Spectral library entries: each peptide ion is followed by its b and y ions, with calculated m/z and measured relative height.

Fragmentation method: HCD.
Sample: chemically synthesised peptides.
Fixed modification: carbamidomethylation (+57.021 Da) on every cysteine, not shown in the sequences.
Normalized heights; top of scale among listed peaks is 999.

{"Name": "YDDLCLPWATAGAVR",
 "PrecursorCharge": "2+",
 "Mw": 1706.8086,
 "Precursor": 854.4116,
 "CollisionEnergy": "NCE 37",
 "ms2": [[175.119, 74, "y1"], [274.187, 15, "y2"], [279.098, 86, "b2"], [345.224, 11, "y3"], [394.124, 338, "b3"], [402.246, 35, "y4"], [464.754, 14, "y9++"], [473.283, 38, "y5"], [507.209, 48, "b4"], [574.331, 69, "y6"], [645.368, 86, "y7"], [667.239, 25, "b5"], [831.447, 65, "y8"], [928.500, 999, "y9"], [1041.584, 173, "y10"], [1201.615, 145, "y11"], [1314.699, 15, "y12"], [1429.726, 6, "y13"]]}

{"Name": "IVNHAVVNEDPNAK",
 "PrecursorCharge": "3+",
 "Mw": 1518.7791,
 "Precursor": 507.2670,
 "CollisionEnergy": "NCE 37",
 "ms2": [[147.113, 57, "y1"], [213.160, 30, "b2"], [218.150, 145, "y2"], [232.634, 22, "b4++"], [268.153, 32, "b5++"], [327.203, 23, "b3"], [332.193, 104, "y3"], [429.246, 999, "y4"], [464.262, 121, "b4"], [535.299, 478, "b5"], [544.273, 117, "y5"], [546.278, 92, "b10++"], [597.299, 41, "y11++"], [634.367, 339, "b6"], [654.321, 25, "y12++"], [673.315, 72, "y6"], [733.436, 37, "b7"], [787.358, 151, "y7"], [847.478, 21, "b8"], [886.427, 26, "y8"], [985.495, 30, "y9"], [1056.532, 24, "y10"], [1091.548, 54, "b10"]]}

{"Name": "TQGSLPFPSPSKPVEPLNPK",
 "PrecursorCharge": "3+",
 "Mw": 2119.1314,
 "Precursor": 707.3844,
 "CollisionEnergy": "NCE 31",
 "ms2": [[147.113, 30, "y1"], [230.114, 580, "b2"], [244.166, 427, "y2"], [287.135, 123, "b3"], [358.208, 130, "y3"], [374.167, 104, "b4"], [447.258, 52, "y8++"], [471.293, 7, "y4"], [487.251, 50, "b5"], [511.306, 24, "y9++"], [554.822, 9, "y10++"], [568.345, 245, "y5"], [603.348, 231, "y11++"], [646.864, 54, "y12++"], [695.390, 852, "y13++"], [697.388, 63, "y6"], [731.372, 15, "b7"], [768.925, 152, "y14++"], [796.456, 20, "y7"], [817.451, 999, "y15++"], [873.993, 118, "y16++"], [893.509, 422, "y8"], [917.509, 65, "y17++"], [946.020, 526, "y18++"], [1010.049, 10, "y19++"], [1021.604, 26, "y9"], [1108.636, 20, "y10"], [1205.689, 149, "y11"], [1292.721, 46, "y12"], [1324.690, 23, "b13"], [1389.774, 169, "y13"], [1536.842, 16, "y14"], [1633.895, 18, "y15"], [1649.853, 11, "b16"]]}

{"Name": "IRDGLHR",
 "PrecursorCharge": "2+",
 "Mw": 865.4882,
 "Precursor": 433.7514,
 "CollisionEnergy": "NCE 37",
 "ms2": [[175.119, 999, "y1"], [270.192, 83, "b2"], [312.178, 53, "y2"], [346.696, 94, "b6++"], [385.219, 97, "b3"], [442.241, 79, "b4"], [482.283, 372, "y4"], [555.325, 329, "b5"], [597.310, 349, "y5"], [692.384, 189, "b6"]]}

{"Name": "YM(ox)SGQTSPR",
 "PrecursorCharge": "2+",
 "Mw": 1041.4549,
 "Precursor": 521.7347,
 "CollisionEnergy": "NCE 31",
 "ms2": [[175.119, 54, "y1"], [272.172, 85, "y2"], [311.106, 221, "b2"], [359.204, 109, "y3"], [398.138, 43, "b3"], [440.203, 103, "y8++"], [460.251, 113, "y4"], [588.310, 62, "y5"], [645.331, 187, "y6"], [732.363, 999, "y7"], [879.399, 99, "y8"]]}

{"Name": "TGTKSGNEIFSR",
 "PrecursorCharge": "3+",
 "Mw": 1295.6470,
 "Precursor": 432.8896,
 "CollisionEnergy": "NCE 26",
 "ms2": [[159.076, 65, "b2"], [175.119, 50, "y1"], [205.113, 51, "y3++"], [260.124, 8, "b3"], [261.655, 37, "y4++"], [262.151, 127, "y2"], [323.661, 20, "b7++"], [388.183, 79, "b8++"], [409.219, 999, "y3"], [411.709, 15, "y7++"], [519.272, 57, "y9++"], [522.303, 237, "y4"], [532.273, 26, "b6"], [569.796, 107, "y10++"], [598.307, 200, "y11++"], [646.315, 84, "b7"], [651.346, 50, "y5"], [775.358, 292, "b8"], [822.410, 19, "y7"], [888.442, 13, "b9"], [909.442, 55, "y8"]]}

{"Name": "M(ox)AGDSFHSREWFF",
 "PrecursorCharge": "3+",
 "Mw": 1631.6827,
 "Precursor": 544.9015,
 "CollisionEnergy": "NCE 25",
 "ms2": [[166.086, 786, "y1"], [219.080, 191, "b2"], [313.155, 250, "y2"], [381.647, 22, "b7++"], [391.128, 25, "b4"], [504.738, 167, "y7++"], [567.735, 77, "b10++"], [621.788, 206, "y9++"], [660.775, 371, "b11++"], [679.302, 114, "y10++"], [707.812, 999, "y11++"], [734.309, 285, "b12++"], [743.331, 652, "y12++"], [784.378, 27, "y5"], [871.410, 311, "y6"], [1008.469, 91, "y7"]]}

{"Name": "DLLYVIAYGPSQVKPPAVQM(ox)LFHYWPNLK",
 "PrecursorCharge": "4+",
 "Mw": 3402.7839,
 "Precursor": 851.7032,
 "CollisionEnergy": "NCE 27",
 "ms2": [[147.113, 61, "y1"], [229.118, 819, "b2"], [236.150, 9, "y4++"], [260.197, 29, "y2"], [342.202, 999, "b3"], [374.240, 9, "y3"], [471.293, 155, "y4"], [479.251, 24, "y7++"], [505.266, 481, "b4"], [552.785, 26, "y8++"], [604.334, 355, "b5"], [619.655, 23, "y15+++"], [657.372, 66, "y5"], [662.354, 12, "y16+++"], [717.418, 96, "b6"], [746.874, 18, "y11++"], [788.455, 111, "b7"], [796.408, 17, "y12++"], [799.424, 167, "y20+++"], [818.431, 546, "y21+++"], [820.435, 64, "y6"], [872.786, 468, "y22+++"], [880.453, 25, "y14++"], [896.465, 459, "y23+++"], [928.979, 157, "y15++"], [934.160, 595, "y24+++"], [951.519, 47, "b8"], [957.494, 42, "y7"], [967.182, 299, "y25+++"], [993.027, 71, "y16++"], [1008.540, 22, "b9"], [1021.537, 157, "y26+++"], [1042.561, 32, "y17++"], [1059.232, 24, "y27+++"], [1104.562, 30, "y8"], [1105.593, 21, "b10"], [1150.622, 19, "b21++"], [1198.633, 63, "y20++"], [1227.144, 68, "y21++"], [1308.675, 29, "y22++"]]}

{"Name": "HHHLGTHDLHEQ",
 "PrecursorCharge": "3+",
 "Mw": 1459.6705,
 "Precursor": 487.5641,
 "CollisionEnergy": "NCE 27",
 "ms2": [[138.066, 115, "b2++"], [147.076, 449, "y1"], [275.125, 918, "b2"], [413.178, 126, "y3"], [440.201, 111, "y7++"], [468.215, 501, "b8++"], [468.712, 176, "y8++"], [524.757, 167, "b9++"], [525.254, 411, "y9++"], [525.268, 411, "b4"], [593.287, 222, "b10++"], [593.784, 999, "y10++"], [641.289, 356, "y5"], [657.808, 398, "b11++"], [662.313, 223, "y11++"], [778.348, 163, "y6"], [1048.507, 168, "b9"]]}